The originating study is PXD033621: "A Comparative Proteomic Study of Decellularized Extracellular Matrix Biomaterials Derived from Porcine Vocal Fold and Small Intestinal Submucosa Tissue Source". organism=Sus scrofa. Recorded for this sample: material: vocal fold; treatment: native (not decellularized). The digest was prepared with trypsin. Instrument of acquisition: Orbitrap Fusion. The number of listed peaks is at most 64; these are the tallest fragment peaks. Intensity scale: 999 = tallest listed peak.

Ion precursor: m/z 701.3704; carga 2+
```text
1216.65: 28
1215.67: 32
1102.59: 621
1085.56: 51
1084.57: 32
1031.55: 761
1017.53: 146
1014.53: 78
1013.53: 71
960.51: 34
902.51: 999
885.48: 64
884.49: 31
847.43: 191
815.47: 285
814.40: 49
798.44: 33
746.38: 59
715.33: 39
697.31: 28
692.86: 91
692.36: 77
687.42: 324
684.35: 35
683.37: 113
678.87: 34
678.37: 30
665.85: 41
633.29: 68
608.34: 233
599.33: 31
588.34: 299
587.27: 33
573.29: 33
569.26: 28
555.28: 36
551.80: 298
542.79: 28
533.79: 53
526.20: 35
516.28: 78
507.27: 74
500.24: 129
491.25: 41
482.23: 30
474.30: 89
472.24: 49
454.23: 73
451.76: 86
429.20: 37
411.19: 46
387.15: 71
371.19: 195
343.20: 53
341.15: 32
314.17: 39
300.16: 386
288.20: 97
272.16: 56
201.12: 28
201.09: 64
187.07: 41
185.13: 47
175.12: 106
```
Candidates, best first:
1. ADIAESQVNK[+58.0055]LR	0.75
Identified fragments: [(175.12, "y1+"), (185.13, "int IA"), (187.07, "b2+"), (201.09, "int AE"), (272.16, "a3+"), (288.20, "y2+"), (300.16, "b3+"), (314.17, "int IAE"), (343.20, "a4+"), (371.19, "b4+"), (429.20, "int DIAE"), (451.76, "y7++"), (472.24, "a5+"), (474.30, "y3+"), (482.23, "b5-H2O+"), (500.24, "b5+"), (507.27, "y8-H2O++"), (516.28, "y8++"), (542.79, "y9-H2O++"), (551.80, "y9++"), (569.26, "b6-H2O+"), (587.27, "b6+"), (588.34, "y4+"), (599.33, "y10-H2O++"), (608.34, "y10++"), (665.85, "y11++"), (687.42, "y5+"), (692.36, "precursor-H2O++"), (692.86, "precursor-NH3++"), (697.31, "b7-H2O+"), (715.33, "b7+"), (798.44, "y6-NH3+"), (814.40, "b8+"), (815.47, "y6+"), (884.49, "y7-H2O+"), (885.48, "y7-NH3+"), (902.51, "y7+"), (1013.53, "y8-H2O+"), (1014.53, "y8-NH3+"), (1031.55, "y8+"), (1084.57, "y9-H2O+"), (1085.56, "y9-NH3+"), (1102.59, "y9+"), (1215.67, "y10+")]